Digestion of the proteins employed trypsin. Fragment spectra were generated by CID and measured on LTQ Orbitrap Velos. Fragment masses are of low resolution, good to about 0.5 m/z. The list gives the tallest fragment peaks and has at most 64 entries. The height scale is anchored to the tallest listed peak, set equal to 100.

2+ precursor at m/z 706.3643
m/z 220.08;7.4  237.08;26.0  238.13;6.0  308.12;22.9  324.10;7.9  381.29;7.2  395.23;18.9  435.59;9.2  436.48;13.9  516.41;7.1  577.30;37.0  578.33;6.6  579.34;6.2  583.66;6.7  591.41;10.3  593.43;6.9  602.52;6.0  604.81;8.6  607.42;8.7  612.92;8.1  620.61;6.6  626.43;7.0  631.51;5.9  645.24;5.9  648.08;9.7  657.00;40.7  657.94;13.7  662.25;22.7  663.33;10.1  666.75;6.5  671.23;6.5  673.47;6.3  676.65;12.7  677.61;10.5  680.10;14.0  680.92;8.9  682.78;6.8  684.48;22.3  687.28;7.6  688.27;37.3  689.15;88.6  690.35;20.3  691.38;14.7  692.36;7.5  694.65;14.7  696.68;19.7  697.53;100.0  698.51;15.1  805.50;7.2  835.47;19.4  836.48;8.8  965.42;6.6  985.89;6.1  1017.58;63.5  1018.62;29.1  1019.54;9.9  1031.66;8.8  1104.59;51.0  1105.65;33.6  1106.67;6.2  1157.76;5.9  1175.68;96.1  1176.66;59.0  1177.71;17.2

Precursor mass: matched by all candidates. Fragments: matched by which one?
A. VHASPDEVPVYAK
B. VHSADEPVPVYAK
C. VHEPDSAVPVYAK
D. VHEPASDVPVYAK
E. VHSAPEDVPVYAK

A

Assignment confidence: near certain, 99%
Peak annotations:
237.08 → b2
308.12 → b3
381.29 → y3
395.23 → b4
577.30 → y5
578.33 → y5 isotope
607.42 → b6
648.08 → y12-18(2+)
657.00 → y12(2+)
676.65 → y6
697.53 → p-18(2+)
805.50 → y7
835.47 → b8
836.48 → b8 isotope
1017.58 → y9
1018.62 → y9 isotope
1031.66 → b10
1104.59 → y10
1105.65 → y10 isotope
1157.76 → y11-18
1175.68 → y11
1176.66 → y11 isotope